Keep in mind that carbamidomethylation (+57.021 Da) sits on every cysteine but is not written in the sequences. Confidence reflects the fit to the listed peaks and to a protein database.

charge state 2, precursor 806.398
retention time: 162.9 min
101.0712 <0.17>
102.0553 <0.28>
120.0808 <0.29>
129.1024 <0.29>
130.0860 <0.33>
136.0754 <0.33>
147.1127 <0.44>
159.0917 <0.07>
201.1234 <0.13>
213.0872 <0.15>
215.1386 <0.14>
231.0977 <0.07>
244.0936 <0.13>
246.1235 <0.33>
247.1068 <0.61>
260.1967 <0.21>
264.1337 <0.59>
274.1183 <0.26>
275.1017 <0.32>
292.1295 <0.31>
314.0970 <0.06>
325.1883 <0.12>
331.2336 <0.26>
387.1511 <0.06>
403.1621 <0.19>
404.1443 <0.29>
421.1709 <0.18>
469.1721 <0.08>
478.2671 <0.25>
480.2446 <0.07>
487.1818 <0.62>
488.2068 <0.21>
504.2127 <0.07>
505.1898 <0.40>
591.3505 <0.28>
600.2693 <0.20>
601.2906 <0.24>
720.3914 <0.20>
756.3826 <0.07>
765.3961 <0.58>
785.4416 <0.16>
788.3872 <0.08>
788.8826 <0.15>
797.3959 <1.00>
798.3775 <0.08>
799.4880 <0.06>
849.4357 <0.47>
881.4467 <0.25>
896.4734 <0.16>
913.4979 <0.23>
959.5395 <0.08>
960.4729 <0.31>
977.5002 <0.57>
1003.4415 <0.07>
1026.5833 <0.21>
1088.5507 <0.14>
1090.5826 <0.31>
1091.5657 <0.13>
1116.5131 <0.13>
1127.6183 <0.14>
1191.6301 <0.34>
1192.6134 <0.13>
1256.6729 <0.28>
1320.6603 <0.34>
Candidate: QYETLQEELM[Oxidation]ALK 0.99
Modifications: oxidation on M10
Monoisotopic mass: 1610.7862 Da
Share of listed intensity explained: 67%
Cleavages seen: 11 of 12
Organism: Homo sapiens
Observed mass: 1610.781 Da
Order not fixed by the main ion series: Q1-Y2
Peak identities: [(101.07, "a1"), (102.06, "Imm-E"), (129.10, "y1-18"), (130.09, "y1-17"), (136.08, "Imm-Y"), (147.11, "y1"), (213.09, "internal-ET-18"), (215.14, "internal-TL"), (231.10, "internal-ET"), (260.20, "y2"), (264.13, "a2"), (274.12, "b2-18"), (275.10, "b2-17"), (292.13, "b2"), (331.23, "y3"), (387.15, "internal-QEE"), (403.16, "b3-18"), (404.14, "b3-17"), (421.17, "b3"), (478.27, "y4"), (480.24, "y8-18^2"), (504.21, "b4-18"), (505.19, "b4-17"), (591.35, "y5"), (720.39, "y6"), (785.44, "y7-64"), (797.40, "parent-18^2"), (849.44, "y7"), (913.50, "y8-64"), (960.47, "y8-17"), (977.50, "y8"), (1003.44, "b8-18"), (1026.58, "y9-64"), (1090.58, "y9"), (1116.51, "b9-18"), (1191.63, "y10"), (1256.67, "y11-64"), (1320.66, "y11")]

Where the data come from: Sample source (organism): Homo sapiens. The sample: material: colorectal tissue, microdissected cells (FFPE); clinical group: normal mucosa. These are HCD spectra.